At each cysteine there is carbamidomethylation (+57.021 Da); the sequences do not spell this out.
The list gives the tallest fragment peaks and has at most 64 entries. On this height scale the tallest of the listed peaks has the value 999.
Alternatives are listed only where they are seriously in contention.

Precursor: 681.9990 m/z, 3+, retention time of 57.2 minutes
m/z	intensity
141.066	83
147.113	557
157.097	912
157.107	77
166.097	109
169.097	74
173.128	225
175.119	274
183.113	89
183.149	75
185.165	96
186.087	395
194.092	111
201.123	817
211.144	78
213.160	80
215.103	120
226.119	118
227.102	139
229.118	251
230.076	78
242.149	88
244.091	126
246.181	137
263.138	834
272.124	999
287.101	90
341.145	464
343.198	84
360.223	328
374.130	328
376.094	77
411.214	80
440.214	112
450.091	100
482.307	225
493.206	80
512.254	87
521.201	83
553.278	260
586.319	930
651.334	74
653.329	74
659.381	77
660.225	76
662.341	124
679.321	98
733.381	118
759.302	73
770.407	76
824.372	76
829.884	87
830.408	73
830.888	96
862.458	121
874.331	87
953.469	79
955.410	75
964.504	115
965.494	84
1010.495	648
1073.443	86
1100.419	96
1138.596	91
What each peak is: y1 147.113, b2 157.097, y2 246.181, b3 272.124, int. PEN 341.145, y3-NH3 343.198, y3 360.223, int. SGND 374.130, y7-NH3++ 440.214, y5 586.319, y6 733.381, y15++ 829.884, y8 953.469, y9 1010.495, y10 1138.596
Proposed sequence: GVDLSGNDFKGGYFPENVK as its M+1 isotope (90%)
Modifications: none
Molecular formula: C92H135N23O30
Matched intensity: 46%
Bond coverage: 11 of 18
Protein match: Protein flightless-1 homolog (FLII, Q13045)
Protein positions: 12-30
Species: Homo sapiens
Measured neutral mass: 2042.975 Da (M+1 peak)

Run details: Derived from Homo sapiens. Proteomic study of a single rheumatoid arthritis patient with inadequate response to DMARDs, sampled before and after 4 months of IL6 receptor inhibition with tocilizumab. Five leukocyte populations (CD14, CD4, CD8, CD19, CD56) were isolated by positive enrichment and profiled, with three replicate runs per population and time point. Recorded for this sample: clinical group: rheumatoid arthritis; material: CD56+ NK cells; method: LC-MS/MS Q Exactive. The protease used was trypsin. The fragments were produced by HCD.